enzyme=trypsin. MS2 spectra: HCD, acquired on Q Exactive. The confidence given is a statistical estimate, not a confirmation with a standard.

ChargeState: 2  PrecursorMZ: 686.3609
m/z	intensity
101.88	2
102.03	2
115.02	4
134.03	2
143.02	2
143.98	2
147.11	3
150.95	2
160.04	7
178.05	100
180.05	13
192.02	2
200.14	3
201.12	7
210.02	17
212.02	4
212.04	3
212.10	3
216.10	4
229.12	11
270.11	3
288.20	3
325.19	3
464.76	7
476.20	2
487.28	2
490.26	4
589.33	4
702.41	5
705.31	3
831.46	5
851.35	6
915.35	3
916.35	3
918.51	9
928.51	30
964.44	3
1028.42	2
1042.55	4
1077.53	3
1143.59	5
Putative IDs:
  VETNPELVSVER [confident, 99%]
Modifications: none
Calculated monoisotopic mass: 1370.7042 Da
Matched intensity: 27%
Residues the ladder does not order: V1-E2, S9-R12
Peak annotations: 928.51 -> y(8), 229.12 -> b(2), 201.12 -> a(2), 464.76 -> y(8)++, 1143.59 -> y(10), 702.41 -> y(6), 831.46 -> y(7), 589.33 -> y(5), 1042.55 -> y(9), 490.26 -> y(4)